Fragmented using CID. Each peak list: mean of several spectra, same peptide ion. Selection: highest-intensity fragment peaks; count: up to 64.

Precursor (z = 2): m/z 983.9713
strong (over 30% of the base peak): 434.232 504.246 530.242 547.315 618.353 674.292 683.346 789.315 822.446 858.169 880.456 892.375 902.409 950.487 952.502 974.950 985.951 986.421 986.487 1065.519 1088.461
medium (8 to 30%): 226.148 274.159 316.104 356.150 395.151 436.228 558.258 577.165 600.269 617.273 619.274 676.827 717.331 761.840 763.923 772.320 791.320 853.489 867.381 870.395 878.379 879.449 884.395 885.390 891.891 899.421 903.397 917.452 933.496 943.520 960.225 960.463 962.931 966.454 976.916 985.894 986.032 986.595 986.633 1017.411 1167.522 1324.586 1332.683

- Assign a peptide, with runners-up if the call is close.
  VLDSDSGDIDAGGFALTSAR [0.99]

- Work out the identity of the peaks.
  1065.519 is y11, 434.232 is y4, 618.353 is y6, 789.315 is b8, 547.315 is y5, 974.950 is precursor-H2O²⁺, 822.446 is y8, 950.487 is y10, 530.242 is b5, 902.409 is b9, 1088.461 is b11, 674.292 is b7, 879.449 is y9, 885.390 is b9-H2O 13C, 884.395 is b9-H2O, 617.273 is b6, 1017.411 is b10

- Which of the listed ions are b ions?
  b5, b6, b7, b8, b9, b10 and b11.

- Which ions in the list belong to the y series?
  y4, y5, y6, y8, y9, y10 and y11.

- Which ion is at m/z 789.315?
  The ion observed at m/z 789.315 is b8. It represents the first 8 residues (VLDSDSGD), charge 1+.